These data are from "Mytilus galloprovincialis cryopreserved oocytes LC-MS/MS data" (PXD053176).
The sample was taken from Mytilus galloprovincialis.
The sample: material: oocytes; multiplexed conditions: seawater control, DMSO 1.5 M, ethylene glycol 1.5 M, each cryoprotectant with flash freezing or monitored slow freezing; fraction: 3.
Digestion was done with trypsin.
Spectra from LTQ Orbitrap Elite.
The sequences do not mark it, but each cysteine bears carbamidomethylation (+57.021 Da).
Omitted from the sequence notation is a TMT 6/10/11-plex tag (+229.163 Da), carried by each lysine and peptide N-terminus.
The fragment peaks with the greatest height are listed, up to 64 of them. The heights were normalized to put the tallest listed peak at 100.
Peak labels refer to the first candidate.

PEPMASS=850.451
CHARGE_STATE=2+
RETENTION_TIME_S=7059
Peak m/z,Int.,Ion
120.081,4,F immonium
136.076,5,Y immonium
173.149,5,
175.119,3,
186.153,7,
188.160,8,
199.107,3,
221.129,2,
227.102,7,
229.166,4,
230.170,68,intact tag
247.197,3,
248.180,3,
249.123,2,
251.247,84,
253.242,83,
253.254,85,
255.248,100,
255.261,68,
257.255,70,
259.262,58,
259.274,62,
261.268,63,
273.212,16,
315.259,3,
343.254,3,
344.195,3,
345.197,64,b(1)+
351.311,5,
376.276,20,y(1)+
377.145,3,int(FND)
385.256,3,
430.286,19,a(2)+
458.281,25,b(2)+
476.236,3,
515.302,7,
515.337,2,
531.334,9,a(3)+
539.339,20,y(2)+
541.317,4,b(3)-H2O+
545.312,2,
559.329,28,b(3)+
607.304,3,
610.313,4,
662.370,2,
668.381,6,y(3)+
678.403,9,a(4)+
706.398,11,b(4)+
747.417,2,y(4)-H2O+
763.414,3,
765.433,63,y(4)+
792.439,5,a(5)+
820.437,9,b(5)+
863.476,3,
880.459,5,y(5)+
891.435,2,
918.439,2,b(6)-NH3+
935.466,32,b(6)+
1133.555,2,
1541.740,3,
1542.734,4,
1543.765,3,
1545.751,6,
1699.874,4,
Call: DLTFNDPEYK - high, 99%
Modifications: only the fixed ones
Monoisotopic mass: 1698.8870 Da
Share of listed intensity explained: 34%
Bond coverage: 9 of 9
From protein: Proprotein convertase subtilisin/kexin type 5 (MGAL_10B076407, A0A8B6DSJ3)
Taxon: Mytilus galloprovincialis
Observed mass: 1698.887 Da
Order not shown by the fragments: none